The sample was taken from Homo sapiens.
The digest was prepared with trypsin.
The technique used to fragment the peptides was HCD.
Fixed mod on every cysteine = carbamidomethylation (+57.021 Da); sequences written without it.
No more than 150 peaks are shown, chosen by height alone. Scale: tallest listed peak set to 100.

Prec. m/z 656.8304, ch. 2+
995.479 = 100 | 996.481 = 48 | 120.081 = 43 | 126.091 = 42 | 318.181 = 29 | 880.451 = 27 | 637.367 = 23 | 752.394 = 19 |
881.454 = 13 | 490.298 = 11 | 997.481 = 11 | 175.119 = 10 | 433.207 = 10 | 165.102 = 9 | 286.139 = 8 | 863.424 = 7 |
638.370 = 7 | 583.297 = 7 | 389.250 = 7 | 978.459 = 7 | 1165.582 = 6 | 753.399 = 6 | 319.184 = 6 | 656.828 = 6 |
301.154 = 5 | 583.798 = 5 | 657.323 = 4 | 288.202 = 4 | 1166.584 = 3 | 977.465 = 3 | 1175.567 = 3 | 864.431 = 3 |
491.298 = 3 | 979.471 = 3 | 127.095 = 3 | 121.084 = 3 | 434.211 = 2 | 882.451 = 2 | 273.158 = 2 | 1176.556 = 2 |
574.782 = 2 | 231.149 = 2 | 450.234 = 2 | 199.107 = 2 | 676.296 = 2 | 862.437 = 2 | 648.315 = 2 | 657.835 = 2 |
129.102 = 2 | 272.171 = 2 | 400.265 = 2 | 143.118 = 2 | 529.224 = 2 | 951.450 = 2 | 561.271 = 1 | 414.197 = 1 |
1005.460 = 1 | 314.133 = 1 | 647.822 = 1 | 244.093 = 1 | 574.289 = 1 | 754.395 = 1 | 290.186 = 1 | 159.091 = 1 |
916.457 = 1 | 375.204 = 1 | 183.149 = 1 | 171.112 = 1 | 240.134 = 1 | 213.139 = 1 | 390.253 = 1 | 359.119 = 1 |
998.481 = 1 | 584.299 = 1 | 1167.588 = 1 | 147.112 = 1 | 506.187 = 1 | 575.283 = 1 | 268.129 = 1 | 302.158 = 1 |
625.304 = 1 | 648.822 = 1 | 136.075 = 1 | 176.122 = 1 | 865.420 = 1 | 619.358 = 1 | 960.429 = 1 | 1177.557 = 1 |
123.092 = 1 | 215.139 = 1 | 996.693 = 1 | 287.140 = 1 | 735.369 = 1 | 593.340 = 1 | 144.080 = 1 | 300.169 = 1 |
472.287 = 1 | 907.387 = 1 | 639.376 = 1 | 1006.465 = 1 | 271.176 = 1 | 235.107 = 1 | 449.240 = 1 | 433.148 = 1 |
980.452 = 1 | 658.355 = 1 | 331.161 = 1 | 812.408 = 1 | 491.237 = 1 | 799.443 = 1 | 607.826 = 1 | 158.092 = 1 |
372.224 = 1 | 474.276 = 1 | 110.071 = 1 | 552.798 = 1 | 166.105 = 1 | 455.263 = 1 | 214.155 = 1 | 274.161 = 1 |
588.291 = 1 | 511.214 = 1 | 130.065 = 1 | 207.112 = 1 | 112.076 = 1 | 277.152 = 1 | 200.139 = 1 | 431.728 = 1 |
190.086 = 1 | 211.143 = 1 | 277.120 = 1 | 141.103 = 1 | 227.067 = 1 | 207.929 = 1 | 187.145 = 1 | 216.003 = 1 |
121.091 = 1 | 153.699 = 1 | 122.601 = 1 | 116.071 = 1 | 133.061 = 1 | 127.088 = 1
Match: FK[Acetyl]DQDFTTLR
Conf.: 0.70
Other possibilities: [Acetyl]-FKDQDFTTLR 0.25
Same sequence; the site is what is uncertain.
Source protein: Calpain-13 (CAPN13, Q6MZZ7) | Species: Homo sapiens | Neutral mass: 1311.646 Da
Fragment assignments (top candidate): 175.119 y1, 288.202 y2, 389.250 y3, 490.298 y4, 637.367 y5, 752.394 y6, 880.451 y7, 995.479 y8, 1165.582 y9, 583.297 y9^2, 318.181 b2, 433.207 b3, 561.271 b4, 676.296 b5, 158.092 y1-NH3, 271.176 y2-NH3, 372.224 y3-NH3, 472.287 y4-H2O, 619.358 y5-H2O, 735.369 y6-NH3, 862.437 y7-H2O, 863.424 y7-NH3, 431.728 y7-H2O^2, 977.465 y8-H2O, 978.459 y8-NH3, 574.289 y9-H2O^2, 574.782 y9-NH3^2, 300.169 b2-H2O, 301.154 b2-NH3, 907.387 b7-NH3, 290.186 a2, 647.822 precursor-H2O^2, 648.315 precursor-NH3^2, 656.828 precursor^2, 187.145 int(TL-CO), 215.139 int(TL), 244.093 int(DQ), 286.139 int(K[Acetyl]D), 359.119 int(DQD), 414.197 int(K[Acetyl]DQ), 506.187 int(DQDF), 529.224 int(K[Acetyl]DQD), 120.081 immonium F, 126.091 immonium K(ac)-NH3, 143.118 immonium K(ac), 121.084 immonium F 13C, 127.095 immonium K(ac)-NH3 13C, 176.122 y1 13C, 287.140 int(K[Acetyl]D) 13C, 302.158 b2-NH3 13C, 319.184 b2 13C, 390.253 y3 13C, 434.211 b3 13C, 491.298 y4 13C, 575.283 y9-NH3^2 13C, 583.798 y9^2 13C, 584.299 y9^2 13C2, 638.370 y5 13C, 639.376 y5 13C2, 648.822 precursor-NH3^2 13C, 657.323 precursor^2 13C, 753.399 y6 13C, 864.431 y7-NH3 13C, 881.454 y7 13C, 882.451 y7 13C2, 979.471 y8-NH3 13C, 996.481 y8 13C, 997.481 y8 13C2, 998.481 y8 13C3, 1166.584 y9 13C, 1167.588 y9 13C2